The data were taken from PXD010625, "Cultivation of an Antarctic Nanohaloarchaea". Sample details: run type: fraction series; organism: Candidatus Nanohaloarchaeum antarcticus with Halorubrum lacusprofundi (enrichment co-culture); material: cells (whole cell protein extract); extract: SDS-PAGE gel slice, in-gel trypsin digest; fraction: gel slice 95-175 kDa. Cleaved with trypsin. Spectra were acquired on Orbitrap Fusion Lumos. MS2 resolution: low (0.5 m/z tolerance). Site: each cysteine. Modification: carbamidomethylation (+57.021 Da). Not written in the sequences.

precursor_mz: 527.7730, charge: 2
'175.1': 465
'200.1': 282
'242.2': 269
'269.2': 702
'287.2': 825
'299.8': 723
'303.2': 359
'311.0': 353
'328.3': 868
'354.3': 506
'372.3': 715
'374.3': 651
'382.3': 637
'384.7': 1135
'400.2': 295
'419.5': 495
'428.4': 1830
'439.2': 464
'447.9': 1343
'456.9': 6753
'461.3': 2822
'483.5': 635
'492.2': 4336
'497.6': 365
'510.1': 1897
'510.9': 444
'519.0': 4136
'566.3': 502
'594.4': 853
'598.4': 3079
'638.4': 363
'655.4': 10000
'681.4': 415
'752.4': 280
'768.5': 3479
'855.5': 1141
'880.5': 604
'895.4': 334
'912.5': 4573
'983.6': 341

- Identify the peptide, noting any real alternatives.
  AAGSLGHSAQR
How sure: 99%

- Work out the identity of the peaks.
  [(175.1, "y1"), (200.1, "b3"), (269.2, "b4-H2O"), (287.2, "b4"), (299.8, "y5++"), (303.2, "y2"), (328.3, "y6++"), (372.3, "a5"), (374.3, "y3"), (382.3, "b5-H2O"), (384.7, "y7++"), (400.2, "b5"), (428.4, "y8++"), (447.9, "y9-H2O++"), (456.9, "y9++"), (461.3, "y4"), (492.2, "y10++"), (519.0, "prec-H2O++"), (566.3, "a7"), (594.4, "b7"), (598.4, "y5"), (638.4, "y6-NH3"), (655.4, "y6"), (681.4, "b8"), (752.4, "b9"), (768.5, "y7"), (855.5, "y8"), (880.5, "b10"), (895.4, "y9-NH3"), (912.5, "y9"), (983.6, "y10")]

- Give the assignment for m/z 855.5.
  Assignment for m/z 855.5: y8, i.e. the last 8 residues (SLGHSAQR), charge 1+.

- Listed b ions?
  b3, b4, b5, b7, b8, b9 and b10.

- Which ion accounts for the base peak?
  m/z 655.4 is due to y6, that is, the last 6 residues (GHSAQR), charge 1+.

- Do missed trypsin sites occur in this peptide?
  There are none.